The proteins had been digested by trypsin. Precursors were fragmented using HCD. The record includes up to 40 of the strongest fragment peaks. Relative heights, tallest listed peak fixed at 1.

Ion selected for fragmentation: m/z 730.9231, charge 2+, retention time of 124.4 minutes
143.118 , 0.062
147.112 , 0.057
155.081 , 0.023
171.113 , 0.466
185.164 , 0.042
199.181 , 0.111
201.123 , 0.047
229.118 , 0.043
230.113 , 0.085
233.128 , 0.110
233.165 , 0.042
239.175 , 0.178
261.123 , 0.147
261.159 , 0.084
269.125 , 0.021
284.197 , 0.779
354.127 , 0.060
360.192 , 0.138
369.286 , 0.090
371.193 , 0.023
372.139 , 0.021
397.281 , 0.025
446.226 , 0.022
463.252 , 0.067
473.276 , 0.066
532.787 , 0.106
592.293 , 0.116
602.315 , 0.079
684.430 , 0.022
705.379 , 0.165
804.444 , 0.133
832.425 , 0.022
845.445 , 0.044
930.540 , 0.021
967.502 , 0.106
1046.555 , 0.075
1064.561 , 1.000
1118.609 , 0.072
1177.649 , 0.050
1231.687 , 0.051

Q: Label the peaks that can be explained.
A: 143.118 = a2; 147.112 = y1; 171.113 = b2; 230.113 = internal-QT; 233.128 = internal-PY-CO; 261.123 = internal-PY; 284.197 = b3; 360.192 = internal-PYV; 369.286 = a4; 371.193 = internal-IEQ; 397.281 = b4; 446.226 = y4-NH3; 463.252 = y4; 473.276 = internal-IPYV; 532.787 = y9 2+; 592.293 = y5; 602.315 = internal-PYVIE; 705.379 = y6; 804.444 = y7; 967.502 = y8; 1046.555 = y9-H2O; 1064.561 = y9; 1177.649 = y10

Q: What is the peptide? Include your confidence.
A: VALIPYVIEQTSK
ID confidence: confident